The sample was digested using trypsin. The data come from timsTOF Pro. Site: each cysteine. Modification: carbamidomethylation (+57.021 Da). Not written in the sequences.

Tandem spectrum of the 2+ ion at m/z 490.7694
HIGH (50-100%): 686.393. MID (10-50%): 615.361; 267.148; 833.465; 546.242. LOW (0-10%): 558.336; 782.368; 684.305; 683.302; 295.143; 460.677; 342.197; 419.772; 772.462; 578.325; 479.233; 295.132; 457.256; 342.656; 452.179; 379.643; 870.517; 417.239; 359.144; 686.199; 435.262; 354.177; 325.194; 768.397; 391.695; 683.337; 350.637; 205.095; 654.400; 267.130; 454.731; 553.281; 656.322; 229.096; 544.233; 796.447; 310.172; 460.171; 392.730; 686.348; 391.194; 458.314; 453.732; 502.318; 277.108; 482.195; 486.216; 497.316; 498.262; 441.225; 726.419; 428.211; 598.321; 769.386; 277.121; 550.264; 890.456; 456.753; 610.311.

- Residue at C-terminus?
  Arginine (R)

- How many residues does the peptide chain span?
  Length: 9 residues.

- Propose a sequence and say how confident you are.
  FFAGGNVIR
Confidence: good

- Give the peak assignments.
  267.15 a2
295.14 b2
417.24 y8++
558.34 y5
598.32 y6-NH3
615.36 y6
686.39 y7
833.47 y8

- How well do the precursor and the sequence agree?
  The error is +0.3 ppm, given a calculated m/z of 490.7693.

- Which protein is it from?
  Beta-barrel porin type 2 (CCNA_00162, A0A0H3C3X1), residues 104 to 112.

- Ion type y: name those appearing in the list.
  y5, y6, y7 and y8.

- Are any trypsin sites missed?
  Zero missed sites.